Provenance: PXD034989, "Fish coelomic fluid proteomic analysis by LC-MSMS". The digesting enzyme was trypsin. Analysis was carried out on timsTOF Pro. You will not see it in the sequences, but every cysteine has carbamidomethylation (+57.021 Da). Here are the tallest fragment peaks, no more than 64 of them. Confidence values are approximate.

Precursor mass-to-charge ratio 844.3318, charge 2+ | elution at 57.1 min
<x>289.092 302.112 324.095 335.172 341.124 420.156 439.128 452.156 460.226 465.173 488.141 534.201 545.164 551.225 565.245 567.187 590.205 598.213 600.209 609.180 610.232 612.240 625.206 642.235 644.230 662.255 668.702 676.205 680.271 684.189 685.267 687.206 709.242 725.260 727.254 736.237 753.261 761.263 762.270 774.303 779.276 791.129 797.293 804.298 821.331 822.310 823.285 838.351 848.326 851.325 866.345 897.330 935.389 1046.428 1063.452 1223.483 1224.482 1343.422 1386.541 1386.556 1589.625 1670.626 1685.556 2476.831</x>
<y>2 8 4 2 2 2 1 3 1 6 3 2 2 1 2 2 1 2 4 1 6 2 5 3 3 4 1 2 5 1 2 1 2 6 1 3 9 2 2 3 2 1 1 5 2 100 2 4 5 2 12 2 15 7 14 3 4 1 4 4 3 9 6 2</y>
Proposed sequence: WDYCQIPDCDGMK 0.99
Molecular formula: C71H102N18O24S3
Mass error: +0.8 ppm
Bonds covered: 8 of 12
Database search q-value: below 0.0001
Protein: Plasminogen (LOC113120498, A0A6P6RM09)
Order not fixed by the main ion series: W1-D2, C9-D10, G11-K13
Annotation:
| m/z | ion |
|---|---|
| 302.112 | b2 |
| 335.172 | y3 |
| 439.128 | internal DYC |
| 452.156 | internal YCQ |
| 465.173 | b3 |
| 488.141 | internal PDCD |
| 545.164 | internal PDCDG |
| 565.245 | internal YCQI |
| 567.187 | internal DYCQ |
| 610.232 | y5 |
| 612.240 | y10++ |
| 625.206 | b4 |
| 676.205 | internal PDCDGM |
| 685.267 | y11-NH3++ |
| 725.260 | y6 |
| 736.237 | b5-NH3 |
| 753.261 | b5 |
| 804.298 | y7-H2O |
| 822.310 | y7 |
| 838.351 | a6 |
| 848.326 | b6-H2O |
| 866.345 | b6 |
| 935.389 | y8 |
| 1046.428 | y9-NH3 |
| 1063.452 | y9 |
| 1223.483 | y10 |
| 1224.482 | y10 M+1 |
| 1386.556 | y11 |